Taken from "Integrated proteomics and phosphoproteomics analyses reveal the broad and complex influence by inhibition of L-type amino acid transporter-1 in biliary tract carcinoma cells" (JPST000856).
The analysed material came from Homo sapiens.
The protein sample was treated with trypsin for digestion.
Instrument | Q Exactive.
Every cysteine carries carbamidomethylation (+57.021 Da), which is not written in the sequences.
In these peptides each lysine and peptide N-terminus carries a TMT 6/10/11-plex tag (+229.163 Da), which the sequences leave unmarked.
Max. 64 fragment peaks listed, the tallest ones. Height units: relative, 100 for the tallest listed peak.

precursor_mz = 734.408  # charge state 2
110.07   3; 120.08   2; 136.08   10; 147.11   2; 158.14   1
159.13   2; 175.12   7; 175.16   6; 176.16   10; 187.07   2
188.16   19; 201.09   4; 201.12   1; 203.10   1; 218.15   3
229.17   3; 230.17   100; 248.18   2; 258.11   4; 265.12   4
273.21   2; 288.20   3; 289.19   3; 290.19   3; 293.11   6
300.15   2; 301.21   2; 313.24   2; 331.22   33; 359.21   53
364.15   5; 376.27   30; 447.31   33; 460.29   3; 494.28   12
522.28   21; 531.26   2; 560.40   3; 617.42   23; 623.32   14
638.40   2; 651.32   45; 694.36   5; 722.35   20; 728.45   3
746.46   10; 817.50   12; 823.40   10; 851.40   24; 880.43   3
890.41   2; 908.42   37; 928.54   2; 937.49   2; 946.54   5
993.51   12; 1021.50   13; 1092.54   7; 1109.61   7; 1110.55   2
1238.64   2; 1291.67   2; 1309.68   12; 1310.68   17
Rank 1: EYEAEGIAK [99%]
PTMs: only the fixed ones; Matched intensity: 83%; Bonds covered: 8 of 8; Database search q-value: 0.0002
Assigned peaks: [(230.17, "tag ion"), (359.21, "b1"), (651.32, "b3"), (908.42, "b6"), (447.31, "y2"), (331.22, "a1"), (376.27, "y1"), (851.40, "b5"), (617.42, "y4"), (522.28, "b2"), (722.35, "b4"), (623.32, "a3"), (1021.50, "b7"), (817.50, "y6"), (993.51, "a7"), (494.28, "a2"), (823.40, "a5"), (136.08, "imm. Y"), (746.46, "y5"), (1109.61, "y8"), (1092.54, "b8"), (293.11, "int. YE"), (694.36, "a4"), (946.54, "y7"), (364.15, "int. YEA"), (201.09, "int. EA"), (265.12, "int. YE-CO"), (258.11, "int. AEG"), (560.40, "y3"), (728.45, "y5-H2O"), (880.43, "a6"), (187.07, "int. EG"), (300.15, "int. EGI"), (928.54, "y7-H2O"), (890.41, "b6-H2O")]